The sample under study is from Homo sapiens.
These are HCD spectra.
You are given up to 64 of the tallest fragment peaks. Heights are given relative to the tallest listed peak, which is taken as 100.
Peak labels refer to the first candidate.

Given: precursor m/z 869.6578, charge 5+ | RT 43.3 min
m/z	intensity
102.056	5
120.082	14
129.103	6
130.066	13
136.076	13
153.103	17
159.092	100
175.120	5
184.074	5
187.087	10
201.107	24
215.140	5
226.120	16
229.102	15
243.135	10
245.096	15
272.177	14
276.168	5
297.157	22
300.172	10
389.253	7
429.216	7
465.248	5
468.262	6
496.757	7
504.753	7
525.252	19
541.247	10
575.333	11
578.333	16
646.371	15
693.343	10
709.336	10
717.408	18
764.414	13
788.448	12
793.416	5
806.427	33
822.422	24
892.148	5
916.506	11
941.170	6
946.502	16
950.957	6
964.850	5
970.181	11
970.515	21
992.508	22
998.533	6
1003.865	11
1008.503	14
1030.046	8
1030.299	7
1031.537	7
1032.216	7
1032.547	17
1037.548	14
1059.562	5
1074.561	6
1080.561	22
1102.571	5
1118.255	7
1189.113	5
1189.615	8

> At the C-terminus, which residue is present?
Arginine, written R.

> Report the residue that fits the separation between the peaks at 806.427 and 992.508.
They sit 186.081 apart, and that matches tryptophan (W) (residue mass 186.079).

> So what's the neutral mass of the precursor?
Neutral mass: 4343.253 Da; formula: (m/z − 1.00728) × 5.

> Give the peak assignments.
102.056 = immonium E, 136.076 = immonium Y, 159.092 = immonium W, 175.120 = y1, 201.107 = a2, 215.140 = int. LT, 226.120 = int. PQ, 229.102 = b2, 243.135 = int. IE, 272.177 = int. LW-CO, 276.168 = y2, 297.157 = int. PQA, 300.172 = int. LW, 389.253 = y3, 429.216 = int. WIE, 465.248 = int. PQAPA, 468.262 = int. PALW, 525.252 = b5, 575.333 = y4, 578.333 = int. PQAPAL, 646.371 = y5, 693.343 = b7, 717.408 = y6, 788.448 = y7, 806.427 = b8, 892.148 = y24^3, 916.506 = y8, 946.502 = y25^3, 950.957 = y17^2, 970.181 = y26^3, 970.515 = y26^3 isotope, 992.508 = b9, 1003.865 = y27^3, 1031.537 = y9, 1032.547 = b28^3, 1037.548 = y28^3, 1080.561 = y29^3, 1102.571 = y10, 1118.255 = y30^3, 1189.113 = y21^2, 1189.615 = y21^2 isotope

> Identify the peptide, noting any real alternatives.
* PMPQAPALWIETTAYALLHLLLHEGKAEM[Oxidation]ADQAAAWLTR (near certain, 99%)

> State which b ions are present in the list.
b2, b5, b7, b8, b9 and b28.